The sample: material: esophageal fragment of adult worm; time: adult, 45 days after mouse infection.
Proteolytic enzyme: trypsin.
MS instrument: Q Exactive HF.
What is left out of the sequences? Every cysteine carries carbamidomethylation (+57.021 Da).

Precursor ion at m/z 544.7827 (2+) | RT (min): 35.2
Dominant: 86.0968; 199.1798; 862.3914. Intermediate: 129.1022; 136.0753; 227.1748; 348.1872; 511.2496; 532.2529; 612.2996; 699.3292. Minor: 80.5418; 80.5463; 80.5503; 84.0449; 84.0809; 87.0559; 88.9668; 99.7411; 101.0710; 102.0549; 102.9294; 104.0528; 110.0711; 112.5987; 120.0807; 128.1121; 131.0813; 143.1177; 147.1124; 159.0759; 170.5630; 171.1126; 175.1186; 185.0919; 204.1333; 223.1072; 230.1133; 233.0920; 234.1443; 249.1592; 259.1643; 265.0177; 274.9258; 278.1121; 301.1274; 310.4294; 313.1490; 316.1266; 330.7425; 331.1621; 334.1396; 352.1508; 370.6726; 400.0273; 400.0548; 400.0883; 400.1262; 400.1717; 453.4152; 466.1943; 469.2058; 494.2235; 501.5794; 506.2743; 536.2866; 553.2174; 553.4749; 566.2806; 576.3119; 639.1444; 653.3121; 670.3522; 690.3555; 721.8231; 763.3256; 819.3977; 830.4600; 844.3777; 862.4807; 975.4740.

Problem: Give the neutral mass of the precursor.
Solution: Neutral mass: 1087.551 Da; formula: (m/z − 1.00728) × 2.

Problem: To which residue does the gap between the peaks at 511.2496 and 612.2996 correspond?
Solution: The gap equals 101.0500 and corresponds to threonine (T), which has a residue mass of 101.0477.

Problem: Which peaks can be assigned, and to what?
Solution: 84.0809 is imm K-NH3; 86.0968 is imm L/I; 87.0559 is imm N; 129.1022 is y1-H2O; 136.0753 is imm Y; 147.1124 is y1; 199.1798 is a2; 227.1748 is b2; 234.1443 is y2; 278.1121 is YN internal; 331.1621 is y3-NH3; 334.1396 is YST-H2O internal; 348.1872 is y3; 352.1508 is YST internal; 466.1943 is STYN internal; 494.2235 is y4-NH3; 511.2496 is y4; 612.2996 is y5; 699.3292 is y6; 844.3777 is y7-H2O; 862.3914 is y7; 975.4740 is y8

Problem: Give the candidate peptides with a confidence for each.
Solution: LLYSTYNSK
Conf.: near certain

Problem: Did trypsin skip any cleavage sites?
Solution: No site was missed.